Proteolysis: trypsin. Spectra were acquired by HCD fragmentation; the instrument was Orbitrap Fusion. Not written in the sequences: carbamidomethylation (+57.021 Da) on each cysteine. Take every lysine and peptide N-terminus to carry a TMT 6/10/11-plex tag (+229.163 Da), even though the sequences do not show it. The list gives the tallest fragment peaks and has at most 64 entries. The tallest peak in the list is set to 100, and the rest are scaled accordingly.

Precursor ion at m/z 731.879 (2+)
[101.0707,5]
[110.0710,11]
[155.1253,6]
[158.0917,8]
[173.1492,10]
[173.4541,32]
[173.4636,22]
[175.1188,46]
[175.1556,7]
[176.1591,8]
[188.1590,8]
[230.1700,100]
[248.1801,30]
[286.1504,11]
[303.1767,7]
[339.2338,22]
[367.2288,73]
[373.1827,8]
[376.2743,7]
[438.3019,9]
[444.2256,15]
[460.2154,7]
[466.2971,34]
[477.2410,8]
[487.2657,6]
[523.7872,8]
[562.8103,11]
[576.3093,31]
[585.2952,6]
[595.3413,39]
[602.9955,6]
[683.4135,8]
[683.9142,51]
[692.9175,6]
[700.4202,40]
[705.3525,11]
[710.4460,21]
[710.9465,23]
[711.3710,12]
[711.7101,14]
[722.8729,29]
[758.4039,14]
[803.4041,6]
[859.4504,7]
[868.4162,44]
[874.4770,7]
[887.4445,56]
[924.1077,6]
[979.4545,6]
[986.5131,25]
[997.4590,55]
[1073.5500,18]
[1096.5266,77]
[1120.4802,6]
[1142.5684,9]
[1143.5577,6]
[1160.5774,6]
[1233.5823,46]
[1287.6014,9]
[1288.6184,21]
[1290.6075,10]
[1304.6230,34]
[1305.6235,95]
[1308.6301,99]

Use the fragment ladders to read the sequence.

A neutral mass of 1461.743 Da follows from the precursor at m/z 731.879 with charge 2+.

Starting from water plus a proton (19.018), the y series reads from the C-terminus:
y1 175.1188: +156.1010 = R
y2 303.1767: +128.0579 = Q
y4 477.2410: +174.0643 = a mass that would fit S + S
y5 576.3093: +99.0683 = V
y6 705.3525: +129.0432 = E
y7 868.4162: +163.0637 = Y
y8 997.4590: +129.0428 = E
y9 1096.5266: +99.0676 = V
Final y -> MH+: 366.22 = H with the terminal +229.16

b ladder, read from the N-terminal end, beginning with a proton (1.007):
b1 367.2288: +366.2215 = H with the terminal +229.16
b2 466.2971: +99.0683 = V
b3 595.3413: +129.0442 = E
b4 758.4039: +163.0626 = Y
b5 887.4445: +129.0406 = E
b6 986.5131: +99.0686 = V
b7 1073.5500: +87.0369 = S
b8 1160.5774: +87.0274 = S
(MH+ - H2O) less the final b ion: 284.16 = possibly Q + R

The matching peptide is HVEYEVSSQR; 1461.741 Da is its calculated mass.

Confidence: 99%
What each peak is:
- y1 +R, 175.1188
- y2 +Q, 303.1767
- y4 +SS, 477.2410
- y5 +V, 576.3093
- y6 +E, 705.3525
- y7 +Y, 868.4162
- y8 +E, 997.4590
- y9 +V, 1096.5266
- b1 +H, 367.2288
- b2 +V, 466.2971
- b3 +E, 595.3413
- b4 +Y, 758.4039
- b5 +E, 887.4445
- b5^2, 444.2256
- b6 +V, 986.5131
- b7 +S, 1073.5500
- b8 +S, 1160.5774
- y1-NH3, 158.0917
- y2-NH3, 286.1504
- y3-NH3, 373.1827
- y4-NH3, 460.2154
- y8-H2O, 979.4545
- b8-H2O, 1142.5684
- a1, 339.2338
- a2, 438.3019
- a5, 859.4504
- precursor-H2O^2, 722.8729
- Imm-Q, 101.0707
- Imm-H, 110.0710
- intact tag, 230.1700